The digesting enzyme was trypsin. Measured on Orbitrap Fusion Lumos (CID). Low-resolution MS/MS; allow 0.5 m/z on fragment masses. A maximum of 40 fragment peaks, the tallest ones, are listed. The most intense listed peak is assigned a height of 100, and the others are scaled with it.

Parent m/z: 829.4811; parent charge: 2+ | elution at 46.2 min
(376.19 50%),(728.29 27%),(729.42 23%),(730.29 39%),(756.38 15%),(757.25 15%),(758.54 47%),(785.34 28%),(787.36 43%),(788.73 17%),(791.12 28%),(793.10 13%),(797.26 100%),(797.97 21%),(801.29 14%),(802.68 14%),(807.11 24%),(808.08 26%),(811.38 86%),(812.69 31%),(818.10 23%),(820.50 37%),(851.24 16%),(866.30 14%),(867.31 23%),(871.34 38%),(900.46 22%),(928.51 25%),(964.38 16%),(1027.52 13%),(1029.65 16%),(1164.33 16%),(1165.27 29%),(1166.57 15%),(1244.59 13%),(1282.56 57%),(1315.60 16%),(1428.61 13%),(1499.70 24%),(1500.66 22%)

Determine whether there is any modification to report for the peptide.
Yes, the peptide carries a TMT 6/10/11-plex tag on the N-terminus and a TMT 6/10/11-plex tag on K12.

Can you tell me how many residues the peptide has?
A total of 12 residues.

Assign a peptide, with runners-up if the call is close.
1. [TMT6plex]-LASQELGPAADK[TMT6plex]: secure

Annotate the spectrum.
{"376.19": "y1+", "730.29": "y5+", "787.36": "y6+", "900.46": "y7+", "1029.65": "y8+", "1244.59": "y10+", "1315.60": "y11+", "758.54": "b5+", "871.34": "b6+", "928.51": "b7+", "1282.56": "b11+", "820.50": "precursor-H2O++"}

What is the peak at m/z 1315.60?
m/z 1315.60 represents y11+, namely the last 11 residues (ASQELGPAADK), charge 1+.

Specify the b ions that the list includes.
b5, b6, b7 and b11.

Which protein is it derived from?
BICD cargo adaptor 2 (BICD2, A0A287AJT8), residues 637 to 648 (other genes whose proteins hold it: 3).

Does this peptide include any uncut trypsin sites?
Zero.